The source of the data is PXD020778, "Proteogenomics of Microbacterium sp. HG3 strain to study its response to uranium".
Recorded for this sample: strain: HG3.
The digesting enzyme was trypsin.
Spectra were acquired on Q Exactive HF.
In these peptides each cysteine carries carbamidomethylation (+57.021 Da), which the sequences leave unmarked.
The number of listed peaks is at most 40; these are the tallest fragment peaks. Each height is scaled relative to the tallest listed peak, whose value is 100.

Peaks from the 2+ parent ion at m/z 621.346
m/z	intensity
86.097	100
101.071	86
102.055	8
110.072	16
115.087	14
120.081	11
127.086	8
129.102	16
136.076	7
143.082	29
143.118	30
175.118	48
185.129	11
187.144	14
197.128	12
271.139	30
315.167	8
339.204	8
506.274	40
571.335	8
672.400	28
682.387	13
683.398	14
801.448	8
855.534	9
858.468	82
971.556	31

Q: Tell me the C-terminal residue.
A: Residue: arginine (R).

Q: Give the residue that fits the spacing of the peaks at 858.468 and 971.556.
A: The separation is 113.088, consistent with leucine or isoleucine (L/I) at residue mass 113.084.

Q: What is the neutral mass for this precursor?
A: Using (m/z − 1.00728) × 2, the mass is 1240.677 Da.

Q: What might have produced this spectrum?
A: AAQLGEALELAR
Confidence: firm, 99%

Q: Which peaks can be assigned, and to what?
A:
  175.118 y1
  672.400 y6
  801.448 y7
  858.468 y8
  971.556 y9
  143.082 b2
  271.139 b3
  115.087 a2
  185.129 internal-AL
  86.097 imm(L/I)
  101.071 imm(Q)
  102.055 imm(E)

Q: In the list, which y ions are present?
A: y1, y6, y7, y8 and y9.